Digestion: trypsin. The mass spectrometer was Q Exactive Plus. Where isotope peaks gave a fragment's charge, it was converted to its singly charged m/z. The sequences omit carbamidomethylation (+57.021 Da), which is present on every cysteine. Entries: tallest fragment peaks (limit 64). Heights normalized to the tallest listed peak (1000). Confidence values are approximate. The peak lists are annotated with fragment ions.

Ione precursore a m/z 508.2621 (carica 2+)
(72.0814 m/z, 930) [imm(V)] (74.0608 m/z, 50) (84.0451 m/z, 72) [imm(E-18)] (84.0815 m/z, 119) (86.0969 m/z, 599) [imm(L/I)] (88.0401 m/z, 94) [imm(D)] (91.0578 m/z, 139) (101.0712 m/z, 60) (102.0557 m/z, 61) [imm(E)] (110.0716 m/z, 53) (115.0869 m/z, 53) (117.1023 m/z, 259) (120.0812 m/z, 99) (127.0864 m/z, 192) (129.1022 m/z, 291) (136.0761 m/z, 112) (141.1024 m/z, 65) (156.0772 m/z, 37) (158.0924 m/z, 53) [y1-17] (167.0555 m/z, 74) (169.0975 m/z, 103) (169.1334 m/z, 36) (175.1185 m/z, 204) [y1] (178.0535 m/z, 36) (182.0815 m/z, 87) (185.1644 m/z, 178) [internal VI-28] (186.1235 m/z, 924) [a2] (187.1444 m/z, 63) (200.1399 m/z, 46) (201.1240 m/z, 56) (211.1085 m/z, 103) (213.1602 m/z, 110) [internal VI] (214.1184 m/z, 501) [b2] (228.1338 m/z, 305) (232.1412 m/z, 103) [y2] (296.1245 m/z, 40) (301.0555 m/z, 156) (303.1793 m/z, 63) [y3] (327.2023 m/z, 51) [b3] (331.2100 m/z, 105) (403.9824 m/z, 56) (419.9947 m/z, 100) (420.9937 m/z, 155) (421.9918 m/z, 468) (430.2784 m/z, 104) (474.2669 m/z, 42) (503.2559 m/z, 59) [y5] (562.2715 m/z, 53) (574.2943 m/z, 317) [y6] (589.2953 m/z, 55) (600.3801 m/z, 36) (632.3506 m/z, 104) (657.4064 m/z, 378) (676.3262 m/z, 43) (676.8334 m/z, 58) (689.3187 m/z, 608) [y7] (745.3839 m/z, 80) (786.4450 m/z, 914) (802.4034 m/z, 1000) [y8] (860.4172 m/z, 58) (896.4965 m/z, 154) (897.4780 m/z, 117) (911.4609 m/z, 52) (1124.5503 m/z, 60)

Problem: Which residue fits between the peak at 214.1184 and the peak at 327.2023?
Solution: The residue mass of leucine or isoleucine (L/I) is 113.0841, which matches the gap of 113.0839.

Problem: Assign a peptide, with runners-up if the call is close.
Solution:
1. NVIDAAEAGR | almost certain

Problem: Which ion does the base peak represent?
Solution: m/z 802.4034 is identified as y8, representing the last 8 residues (IDAAEAGR), charge 1+.

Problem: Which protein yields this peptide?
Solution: Epimerase (ALP65_03108, A0A211UU90), residues 214 to 223 (shared; other genes: 4).

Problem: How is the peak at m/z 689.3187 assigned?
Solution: What appears at m/z 689.3187 is y7, namely the last 7 residues (DAAEAGR), charge 1+.

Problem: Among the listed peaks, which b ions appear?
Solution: b2 and b3.